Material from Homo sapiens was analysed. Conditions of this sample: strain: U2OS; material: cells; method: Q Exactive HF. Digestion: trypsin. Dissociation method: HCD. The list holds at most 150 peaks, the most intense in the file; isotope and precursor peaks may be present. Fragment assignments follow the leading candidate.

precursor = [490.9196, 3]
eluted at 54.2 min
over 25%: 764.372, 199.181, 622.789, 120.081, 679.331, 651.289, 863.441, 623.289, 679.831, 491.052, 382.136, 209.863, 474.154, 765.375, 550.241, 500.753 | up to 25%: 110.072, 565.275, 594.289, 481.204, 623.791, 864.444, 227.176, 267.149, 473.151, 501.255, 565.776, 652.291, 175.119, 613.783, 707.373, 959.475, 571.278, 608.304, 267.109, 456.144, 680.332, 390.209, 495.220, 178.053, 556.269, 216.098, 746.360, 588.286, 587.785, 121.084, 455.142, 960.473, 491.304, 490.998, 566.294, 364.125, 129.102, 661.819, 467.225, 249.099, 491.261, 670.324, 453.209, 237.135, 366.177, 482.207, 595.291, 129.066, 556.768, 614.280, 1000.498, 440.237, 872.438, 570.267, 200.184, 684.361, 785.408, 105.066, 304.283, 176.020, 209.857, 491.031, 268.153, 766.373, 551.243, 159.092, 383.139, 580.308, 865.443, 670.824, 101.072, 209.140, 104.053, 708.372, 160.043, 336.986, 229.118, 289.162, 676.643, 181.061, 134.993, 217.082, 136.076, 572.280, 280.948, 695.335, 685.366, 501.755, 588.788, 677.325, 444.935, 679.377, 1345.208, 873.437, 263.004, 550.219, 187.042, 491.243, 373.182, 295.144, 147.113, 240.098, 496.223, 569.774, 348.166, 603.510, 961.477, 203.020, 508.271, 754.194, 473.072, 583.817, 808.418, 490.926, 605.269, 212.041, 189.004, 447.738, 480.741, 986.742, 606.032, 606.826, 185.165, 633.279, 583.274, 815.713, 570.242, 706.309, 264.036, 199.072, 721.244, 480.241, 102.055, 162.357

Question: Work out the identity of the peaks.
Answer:
mz,ion
102.055,immonium E
110.072,immonium H
175.119,y1
199.181,a2
200.184,a2 M+1
209.140,internal HV-28
216.098,internal TN
227.176,b2
229.118,internal LD
237.135,internal HV
267.109,y4-17(2+)
289.162,y2
348.166,internal EHV-18
364.125,internal DEH-18
366.177,internal EHV
373.182,y3-17
382.136,internal DEH
383.139,internal DEH M+1
390.209,y3
481.204,internal DEHV
482.207,internal DEHV M+1
495.220,internal LDEH
496.223,internal LDEH M+1
500.753,y8(2+)
501.255,y8(2+) M+1
501.755,y8(2+) M+2
550.241,y4
551.243,y4 M+1
556.269,y9-18(2+)
556.768,y9-18(2+) M+1
565.275,y9(2+)
565.776,y9(2+) M+1
580.308,a5
608.304,b5
613.783,y10-18(2+)
614.280,y10-18(2+) M+1
622.789,y10(2+)
623.289,y10(2+) M+1
623.791,y10(2+) M+2
633.279,y5-18
651.289,y5
652.291,y5 M+1
670.324,y11-18(2+)
670.824,y11-18(2+) M+1
679.331,y11(2+)
679.377,a6
679.831,y11(2+) M+1
680.332,y11(2+) M+2
707.373,b6
708.372,b6 M+1
746.360,y6-18
764.372,y6
765.375,y6 M+1
766.373,y6 M+2
863.441,y7
864.444,y7 M+1
865.443,y7 M+2
1000.498,y8

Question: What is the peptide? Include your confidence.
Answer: {"LLDEHVLTC[Carbamidomethyl]TNR": "99%"}

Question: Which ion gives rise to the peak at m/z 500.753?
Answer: The ion y8(2+) accounts for m/z 500.753: the last 8 residues (HVLTCTNR), charge 2+.

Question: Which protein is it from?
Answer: Zinc finger and BTB domain-containing protein 1 (ZBTB1, Q9Y2K1), residues 230 to 241.